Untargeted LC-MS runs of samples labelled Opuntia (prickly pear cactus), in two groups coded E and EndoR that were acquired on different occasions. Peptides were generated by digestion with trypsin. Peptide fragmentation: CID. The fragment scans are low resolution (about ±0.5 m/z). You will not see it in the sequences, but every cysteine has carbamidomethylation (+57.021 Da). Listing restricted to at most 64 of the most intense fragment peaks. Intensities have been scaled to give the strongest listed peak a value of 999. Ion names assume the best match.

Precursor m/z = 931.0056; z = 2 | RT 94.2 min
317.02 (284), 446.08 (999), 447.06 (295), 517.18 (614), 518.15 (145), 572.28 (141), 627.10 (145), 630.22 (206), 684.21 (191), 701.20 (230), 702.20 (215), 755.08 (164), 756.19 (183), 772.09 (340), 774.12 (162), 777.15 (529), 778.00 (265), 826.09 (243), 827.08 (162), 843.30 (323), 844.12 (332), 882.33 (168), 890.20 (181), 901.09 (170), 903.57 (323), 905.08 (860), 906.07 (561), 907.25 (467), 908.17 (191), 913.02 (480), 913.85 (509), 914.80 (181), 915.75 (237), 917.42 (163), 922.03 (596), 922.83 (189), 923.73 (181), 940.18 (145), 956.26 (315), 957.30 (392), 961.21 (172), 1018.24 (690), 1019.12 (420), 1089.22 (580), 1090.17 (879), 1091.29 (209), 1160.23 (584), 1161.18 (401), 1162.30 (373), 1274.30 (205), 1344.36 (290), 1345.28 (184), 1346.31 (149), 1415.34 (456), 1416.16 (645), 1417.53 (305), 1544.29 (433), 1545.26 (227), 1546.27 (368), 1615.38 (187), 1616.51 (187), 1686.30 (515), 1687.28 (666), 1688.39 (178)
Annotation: 317.02 is y3 | 446.08 is y4 | 517.18 is y5 | 630.22 is y6 | 777.15 is y7 | 905.08 is y8 | 1018.24 is y9 | 1089.22 is y10 | 1160.23 is y11 | 701.20 is b6 | 772.09 is b7 | 843.30 is b8 | 956.26 is b9 | 1344.36 is b12 | 1415.34 is b13 | 1615.38 is b15 | 684.21 is b6-NH3 | 755.08 is b7-NH3 | 826.09 is b8-NH3 | 922.03 is p-H2O++ | 518.15 is y5 13C | 778.00 is y7 13C | 827.08 is b8-NH3 13C | 906.07 is y8 13C | 1019.12 is y9 13C | 1161.18 is y11 13C | 1345.28 is b12 13C | 1616.51 is b15 13C
Peptide: QAQFLLAAIQM[+15.9949]IAEAAR (0.99)
Error: +2.1 ppm